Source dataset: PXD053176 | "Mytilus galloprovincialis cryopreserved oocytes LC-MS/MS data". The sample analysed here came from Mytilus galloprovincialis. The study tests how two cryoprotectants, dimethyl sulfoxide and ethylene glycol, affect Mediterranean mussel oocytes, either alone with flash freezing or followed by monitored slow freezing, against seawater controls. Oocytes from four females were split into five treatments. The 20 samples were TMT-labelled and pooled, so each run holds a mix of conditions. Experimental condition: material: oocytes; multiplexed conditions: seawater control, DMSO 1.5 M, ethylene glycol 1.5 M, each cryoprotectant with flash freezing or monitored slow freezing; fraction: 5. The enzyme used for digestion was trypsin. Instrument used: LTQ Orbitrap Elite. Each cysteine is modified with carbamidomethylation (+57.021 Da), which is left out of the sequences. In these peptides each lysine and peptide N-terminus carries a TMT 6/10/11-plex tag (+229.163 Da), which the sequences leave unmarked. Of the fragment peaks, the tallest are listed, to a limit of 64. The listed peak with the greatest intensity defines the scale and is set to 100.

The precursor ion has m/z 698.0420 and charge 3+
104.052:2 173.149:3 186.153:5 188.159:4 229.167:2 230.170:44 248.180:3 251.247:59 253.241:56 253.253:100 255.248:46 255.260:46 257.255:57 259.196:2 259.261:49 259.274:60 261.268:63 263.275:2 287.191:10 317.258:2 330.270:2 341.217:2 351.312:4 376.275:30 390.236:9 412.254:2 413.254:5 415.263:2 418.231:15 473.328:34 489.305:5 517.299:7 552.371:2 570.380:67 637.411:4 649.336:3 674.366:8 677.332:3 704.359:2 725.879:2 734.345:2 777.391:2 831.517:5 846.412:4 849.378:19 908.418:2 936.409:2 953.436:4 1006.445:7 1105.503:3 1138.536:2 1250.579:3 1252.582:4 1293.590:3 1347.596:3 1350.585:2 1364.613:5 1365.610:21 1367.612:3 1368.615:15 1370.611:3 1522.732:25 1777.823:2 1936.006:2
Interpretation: GMVCGDSKNDPPK, probability 0.99
Modified residues: only the fixed ones | Chemical formula: C80[13C]12H153N20[15N]3O27S2 | Monoisotopic mass: 2091.1061 Da | Order taken from the database: K8-N9
Fragment matches: 104.052 = imm(M) | 230.170 = intact tag | 259.196 = a1 | 287.191 = b1 | 376.275 = y1 | 390.236 = a2 | 418.231 = b2 | 473.328 = y2 | 489.305 = a3 | 517.299 = b3 | 552.371 = y3-H2O | 570.380 = y3 | 649.336 = a4 | 674.366 = int(DSKN) | 677.332 = b4 | 704.359 = b9++ | 734.345 = b5 | 849.378 = b6 | 908.418 = a7 | 936.409 = b7 | 1522.732 = b10